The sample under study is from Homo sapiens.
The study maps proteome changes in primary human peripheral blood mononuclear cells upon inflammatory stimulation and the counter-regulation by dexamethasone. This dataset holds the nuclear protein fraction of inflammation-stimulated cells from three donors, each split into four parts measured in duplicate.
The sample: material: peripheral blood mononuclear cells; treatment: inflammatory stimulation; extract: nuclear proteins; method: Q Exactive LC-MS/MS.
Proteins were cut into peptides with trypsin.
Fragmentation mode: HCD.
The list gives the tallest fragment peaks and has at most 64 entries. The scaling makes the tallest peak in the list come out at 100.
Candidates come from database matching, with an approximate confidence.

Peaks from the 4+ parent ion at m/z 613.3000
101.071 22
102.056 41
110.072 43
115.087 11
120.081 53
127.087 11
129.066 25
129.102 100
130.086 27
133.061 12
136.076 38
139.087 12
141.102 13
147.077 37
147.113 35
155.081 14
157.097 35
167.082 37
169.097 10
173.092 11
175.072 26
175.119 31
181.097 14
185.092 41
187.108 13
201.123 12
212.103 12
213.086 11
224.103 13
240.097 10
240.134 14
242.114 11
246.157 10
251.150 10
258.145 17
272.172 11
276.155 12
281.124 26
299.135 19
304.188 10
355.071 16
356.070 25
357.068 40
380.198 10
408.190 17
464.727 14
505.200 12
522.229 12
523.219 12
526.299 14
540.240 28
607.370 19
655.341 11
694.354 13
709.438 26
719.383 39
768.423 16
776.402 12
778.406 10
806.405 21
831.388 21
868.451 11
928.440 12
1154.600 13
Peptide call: SSPSGPSNPSNPSVEEKLEHLEK picked at isotope +1
Chance of being right: 0.45
Competing matches: SSPSGPSN[+0.9840]PSNPSVEEKLEHLEK (confidence 0.40)
Protein: BRI3-binding protein (BRI3BP, Q8WY22)
Matched peaks for the first candidate: 102.056 = immonium E; 110.072 = immonium H; 129.102 = y1-H2O; 130.086 = y1-NH3; 147.077 = a2; 147.113 = y1; 175.072 = b2; 224.103 = internal-PSG-H2O; 242.114 = internal-PSG; 258.145 = y2-H2O; 276.155 = y2; 281.124 = internal-PSN-H2O; 299.135 = internal-PSN; 526.299 = y4; 540.240 = internal-PSGPSN; 655.341 = y5; 719.383 = y12++; 768.423 = y6; 776.402 = y13++; 868.451 = y15++; 1154.600 = y9